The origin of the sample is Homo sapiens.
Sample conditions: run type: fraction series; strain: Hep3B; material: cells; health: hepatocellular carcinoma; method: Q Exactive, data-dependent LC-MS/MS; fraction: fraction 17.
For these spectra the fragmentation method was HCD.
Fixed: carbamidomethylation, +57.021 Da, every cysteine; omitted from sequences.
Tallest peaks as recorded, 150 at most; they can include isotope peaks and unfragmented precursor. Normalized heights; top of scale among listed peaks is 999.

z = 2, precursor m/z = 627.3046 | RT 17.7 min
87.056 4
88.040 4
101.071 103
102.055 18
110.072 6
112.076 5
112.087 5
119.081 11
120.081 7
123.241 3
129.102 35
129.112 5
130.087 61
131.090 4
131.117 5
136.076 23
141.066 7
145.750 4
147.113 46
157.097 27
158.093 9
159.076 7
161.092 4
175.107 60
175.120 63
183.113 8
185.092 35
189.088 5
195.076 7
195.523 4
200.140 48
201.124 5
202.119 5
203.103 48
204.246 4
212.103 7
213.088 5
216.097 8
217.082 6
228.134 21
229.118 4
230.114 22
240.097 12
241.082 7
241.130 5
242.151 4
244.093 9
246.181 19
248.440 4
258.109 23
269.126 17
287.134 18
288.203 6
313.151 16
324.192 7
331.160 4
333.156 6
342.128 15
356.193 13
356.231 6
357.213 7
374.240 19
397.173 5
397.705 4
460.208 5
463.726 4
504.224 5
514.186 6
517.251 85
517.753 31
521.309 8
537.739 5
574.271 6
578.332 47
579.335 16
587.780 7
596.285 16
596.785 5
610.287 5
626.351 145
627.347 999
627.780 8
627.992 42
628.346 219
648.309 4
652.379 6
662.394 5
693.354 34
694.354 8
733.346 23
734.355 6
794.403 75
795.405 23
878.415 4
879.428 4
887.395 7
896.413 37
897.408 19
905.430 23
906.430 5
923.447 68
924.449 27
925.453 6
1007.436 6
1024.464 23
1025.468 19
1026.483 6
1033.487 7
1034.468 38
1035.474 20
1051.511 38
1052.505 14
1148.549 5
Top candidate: TTQETDGFQVK (almost certain, 99%)
Modified residues: none
Chemical formula: C53H84N14O21
Monoisotopic mass: 1252.5935 Da
Error: +0.9 ppm
Neutral mass: 1252.595 Da
Stretches of unproven order: none
Peaks accounted for:
101.071 → Imm-Q
517.251 → y9-H2O(2+)
794.403 → y7
923.447 → y8
130.087 → y1-NH3
175.107 → a2
200.140 → internal QV-CO
203.103 → b2
578.332 → y5
147.113 → y1
1051.511 → y9
1034.468 → y9-NH3
129.102 → y1-H2O
185.092 → b2-H2O
693.354 → y6
517.753 → y9-H2O(2+) isotope
924.449 → y8 isotope
258.109 → internal QE
795.405 → y7 isotope
905.430 → y8-H2O
230.114 → internal TQ
228.134 → internal QV
1035.474 → y9-NH3 isotope
246.181 → y2
374.240 → y3
102.055 → Imm-E
579.335 → y5 isotope
313.151 → b3-H2O
240.097 → internal QE-H2O
521.309 → y4
694.354 → y6 isotope
120.081 → Imm-F
212.103 → internal TQ-H2O
357.213 → y3-NH3
1033.487 → y9-H2O
333.156 → internal GFQ
925.453 → y8 2nd isotope
217.082 → internal TD
356.231 → y3-H2O
906.430 → y8-H2O isotope
202.119 → internal TQ-CO
460.208 → b4
189.088 → internal TD-CO
397.705 → y7(2+)
88.040 → Imm-D
131.090 → y1-NH3 isotope
331.160 → b3